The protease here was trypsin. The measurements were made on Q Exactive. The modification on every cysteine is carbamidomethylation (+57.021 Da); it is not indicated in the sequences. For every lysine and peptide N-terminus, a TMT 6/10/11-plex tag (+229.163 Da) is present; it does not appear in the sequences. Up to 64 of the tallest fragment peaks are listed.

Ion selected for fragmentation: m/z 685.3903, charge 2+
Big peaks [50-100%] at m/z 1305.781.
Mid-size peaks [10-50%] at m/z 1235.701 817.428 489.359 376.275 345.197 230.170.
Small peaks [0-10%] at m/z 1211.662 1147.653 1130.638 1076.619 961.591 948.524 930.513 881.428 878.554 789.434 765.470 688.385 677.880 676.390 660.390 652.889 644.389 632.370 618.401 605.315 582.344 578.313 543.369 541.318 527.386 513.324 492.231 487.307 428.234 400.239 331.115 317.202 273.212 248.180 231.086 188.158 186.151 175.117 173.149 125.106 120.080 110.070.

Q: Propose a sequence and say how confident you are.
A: DM(+15.99)LFELK (confidence 99%)

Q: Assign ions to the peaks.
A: 120.080 immonium F, 230.170 whole tag, 317.202 a1, 345.197 b1, 376.275 y1, 428.234 b2-CH4SO, 489.359 y2, 492.231 b2, 541.318 b3-CH4SO, 605.315 b3, 618.401 y3, 676.390 precursor-H2O^2+, 688.385 b4-CH4SO, 765.470 y4, 817.428 b5-CH4SO, 878.554 y5, 881.428 b5, 930.513 b6-CH4SO, 961.591 y6-CH4SO

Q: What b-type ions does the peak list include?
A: b1, b2, b3 and b5.

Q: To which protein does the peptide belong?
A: UvrABC system protein B (uvrB, P67424), residues 654 to 660.

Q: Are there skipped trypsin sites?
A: Missed sites: 0.

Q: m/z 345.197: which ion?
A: m/z 345.197 = b1; the first residue (D), charge 1+.